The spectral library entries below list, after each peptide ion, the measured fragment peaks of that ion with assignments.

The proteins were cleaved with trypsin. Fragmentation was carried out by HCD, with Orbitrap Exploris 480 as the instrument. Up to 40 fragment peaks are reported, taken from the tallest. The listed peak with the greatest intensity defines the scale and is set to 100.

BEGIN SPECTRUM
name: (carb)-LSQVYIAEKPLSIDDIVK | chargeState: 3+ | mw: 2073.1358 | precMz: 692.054
|| mz || relative abundance || Ion ||
|| 120.081 || 53 ||  ||
|| 129.102 || 100 || a1 ||
|| 130.086 || 12 || y1-17 ||
|| 136.076 || 26 || immonium Y ||
|| 143.118 || 11 ||  ||
|| 147.113 || 19 || y1 ||
|| 157.097 || 29 || b1 ||
|| 171.113 || 9 ||  ||
|| 189.087 || 8 ||  ||
|| 201.123 || 9 || int. LS ||
|| 216.098 || 23 || int. SQ ||
|| 240.134 || 13 || int. EK-18 ||
|| 244.093 || 17 ||  ||
|| 246.181 || 9 || y2 ||
|| 249.159 || 8 ||  ||
|| 258.144 || 8 || int. EK ||
|| 261.159 || 9 ||  ||
|| 276.135 || 12 ||  ||
|| 284.160 || 35 ||  ||
|| 302.171 || 20 ||  ||
|| 315.166 || 12 || int. SQV ||
|| 329.182 || 11 || int. AEK ||
|| 372.188 || 11 || b3 ||
|| 374.135 || 8 ||  ||
|| 391.161 || 36 ||  ||
|| 421.245 || 9 ||  ||
|| 449.241 || 8 ||  ||
|| 471.256 || 11 || b4 ||
|| 504.245 || 11 ||  ||
|| 664.380 || 8 || y12(2+) ||
|| 680.041 || 11 ||  ||
|| 720.919 || 13 || y13(2+) ||
|| 789.435 || 10 || y7 ||
|| 802.451 || 23 || y14(2+) ||
|| 851.985 || 15 || y15(2+) ||
|| 959.530 || 14 || y17(2+) ||
|| 999.572 || 65 || y9 ||
|| 1019.561 || 13 ||  ||
|| 1127.668 || 9 || y10 ||
|| 1327.748 || 15 || y12 ||
END SPECTRUM
Assignment confidence: probable

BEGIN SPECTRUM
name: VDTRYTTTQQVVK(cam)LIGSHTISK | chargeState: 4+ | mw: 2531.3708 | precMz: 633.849
|| mz || relative abundance || Ion ||
|| 129.102 || 100 || y1-18 ||
|| 130.086 || 9 || y1-17 ||
|| 141.102 || 14 ||  ||
|| 145.061 || 10 || int. GS ||
|| 147.113 || 12 || y1 ||
|| 157.097 || 23 ||  ||
|| 169.097 || 14 ||  ||
|| 186.124 || 19 ||  ||
|| 187.108 || 18 || a2 ||
|| 215.102 || 14 || b2 ||
|| 234.144 || 20 || y2 ||
|| 448.276 || 9 || y4 ||
|| 570.840 || 16 || y10(2+) ||
|| 620.376 || 20 || y11(2+) ||
|| 654.018 || 10 ||  ||
|| 669.909 || 19 || y12(2+) ||
|| 682.683 || 13 ||  ||
|| 688.350 || 11 || b12-17(2+) ||
|| 688.687 || 18 ||  ||
|| 715.372 || 10 ||  ||
|| 721.378 || 32 ||  ||
|| 725.429 || 19 || y13-17(2+) ||
|| 729.389 || 36 || y7 ||
|| 733.937 || 16 || y13(2+) ||
|| 736.363 || 12 || b6 ||
|| 754.399 || 24 ||  ||
|| 786.737 || 12 ||  ||
|| 787.070 || 25 ||  ||
|| 789.457 || 17 || y14-17(2+) ||
|| 792.740 || 49 ||  ||
|| 812.109 || 14 ||  ||
|| 819.399 || 11 || b7-18 ||
|| 830.435 || 14 ||  ||
|| 837.408 || 21 || b7 ||
|| 842.474 || 22 || y8 ||
|| 920.445 || 11 || b8-18 ||
|| 938.455 || 16 || b8 ||
|| 955.561 || 20 || y9 ||
|| 1066.514 || 13 || b9 ||
|| 1140.672 || 11 || y10 ||
END SPECTRUM
Assignment confidence: probable

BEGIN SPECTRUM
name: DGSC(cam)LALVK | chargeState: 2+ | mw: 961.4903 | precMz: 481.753
|| mz || relative abundance || Ion ||
|| 127.051 || 10 ||  ||
|| 129.102 || 42 || y1-18 ||
|| 130.086 || 36 || y1-17 ||
|| 133.043 || 25 || immonium C(cam) ||
|| 145.061 || 37 || a2 ||
|| 147.113 || 100 || y1 ||
|| 160.584 || 9 ||  ||
|| 173.055 || 60 || b2 ||
|| 185.091 || 10 ||  ||
|| 185.129 || 20 || int. LA ||
|| 196.072 || 13 ||  ||
|| 214.082 || 21 ||  ||
|| 229.635 || 16 ||  ||
|| 241.093 || 11 ||  ||
|| 244.165 || 43 ||  ||
|| 246.181 || 53 || y2 ||
|| 248.069 || 11 || int. SC(cam) ||
|| 266.151 || 10 ||  ||
|| 271.154 || 9 ||  ||
|| 285.151 || 11 ||  ||
|| 298.212 || 17 || int. LAL ||
|| 345.160 || 32 || int. C(cam)LA ||
|| 352.213 || 17 || y6(2+) ||
|| 359.267 || 36 || y3 ||
|| 368.688 || 10 ||  ||
|| 386.723 || 10 || y7-18(2+) ||
|| 415.232 || 16 || y8-18(2+) ||
|| 430.303 || 49 || y4 ||
|| 432.190 || 16 || int. SC(cam)LA ||
|| 441.235 || 42 ||  ||
|| 453.289 || 9 ||  ||
|| 515.195 || 10 || b5-18 ||
|| 541.302 || 14 ||  ||
|| 543.386 || 68 || y5 ||
|| 569.294 || 16 ||  ||
|| 570.299 || 17 ||  ||
|| 703.418 || 61 || y6 ||
|| 776.444 || 10 ||  ||
|| 790.451 || 24 || y7 ||
END SPECTRUM
Assignment confidence: secure

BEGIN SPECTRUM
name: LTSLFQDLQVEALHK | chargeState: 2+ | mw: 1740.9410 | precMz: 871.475
|| mz || relative abundance || Ion ||
|| 120.081 || 86 || immonium F ||
|| 129.102 || 28 || y1-18 ||
|| 130.086 || 21 || y1-17 ||
|| 147.113 || 25 || y1 ||
|| 187.144 || 33 || a2 ||
|| 197.128 || 29 || b2-18 ||
|| 201.124 || 31 || int. SL ||
|| 204.134 || 27 ||  ||
|| 215.139 || 35 || b2 ||
|| 266.148 || 20 ||  ||
|| 266.163 || 20 || y2-18 ||
|| 276.135 || 33 || int. FQ ||
|| 284.158 || 100 || b3-18 ||
|| 302.172 || 43 || b3 ||
|| 367.197 || 17 ||  ||
|| 369.249 || 20 ||  ||
|| 387.260 || 24 ||  ||
|| 397.248 || 23 ||  ||
|| 468.291 || 32 || y4 ||
|| 534.329 || 17 ||  ||
|| 597.337 || 41 || y5 ||
|| 631.843 || 16 ||  ||
|| 696.403 || 42 || y6 ||
|| 782.928 || 16 ||  ||
|| 807.441 || 17 || y7-17 ||
|| 814.938 || 20 || y14(2+) ||
|| 822.587 || 16 ||  ||
|| 824.464 || 39 || y7 ||
|| 874.407 || 23 ||  ||
|| 937.174 || 26 ||  ||
|| 937.544 || 40 || y8 ||
|| 987.510 || 18 ||  ||
|| 1012.022 || 17 ||  ||
|| 1052.574 || 82 || y9 ||
|| 1162.624 || 19 || y10-18 ||
|| 1163.608 || 48 || y10-17 ||
|| 1180.630 || 60 || y10 ||
|| 1327.696 || 95 || y11 ||
|| 1527.829 || 16 || y13 ||
|| 1528.808 || 19 ||  ||
END SPECTRUM
Assignment confidence: secure

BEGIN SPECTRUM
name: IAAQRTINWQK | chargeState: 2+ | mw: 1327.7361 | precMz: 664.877
|| mz || relative abundance || Ion ||
|| 129.102 || 43 || y1-18 ||
|| 130.065 || 28 ||  ||
|| 130.086 || 27 || y1-17 ||
|| 147.113 || 42 || y1 ||
|| 157.133 || 27 || a2 ||
|| 159.092 || 60 || immonium W ||
|| 185.128 || 36 || b2 ||
|| 240.134 || 8 ||  ||
|| 257.161 || 19 || y2-18 ||
|| 258.145 || 35 || y2-17 ||
|| 275.171 || 20 || y2 ||
|| 315.146 || 8 || int. WQ ||
|| 434.753 || 8 || b8(2+) ||
|| 461.250 || 13 || y3 ||
|| 513.796 || 13 ||  ||
|| 527.793 || 12 || b9(2+) ||
|| 540.325 || 9 || b5 ||
|| 572.815 || 15 || y9(2+) ||
|| 575.293 || 13 || y4 ||
|| 608.333 || 24 || y10(2+) ||
|| 641.373 || 12 || b6 ||
|| 656.362 || 43 || p-17(2+) ||
|| 726.463 || 14 || a7 ||
|| 754.457 || 26 || b7 ||
|| 755.417 || 7 ||  ||
|| 868.500 || 100 || b8 ||
|| 998.515 || 8 ||  ||
|| 1026.584 || 56 || a9 ||
|| 1053.583 || 13 ||  ||
|| 1054.579 || 57 || b9 ||
|| 1069.552 || 9 ||  ||
|| 1071.609 || 7 ||  ||
|| 1073.582 || 7 || y8 ||
|| 1127.594 || 10 || y9-17 ||
|| 1144.622 || 19 || y9 ||
|| 1154.643 || 20 || a10 ||
|| 1182.637 || 42 || b10 ||
|| 1198.634 || 8 || y10-17 ||
|| 1200.649 || 10 ||  ||
|| 1215.655 || 13 || y10 ||
END SPECTRUM
Assignment confidence: secure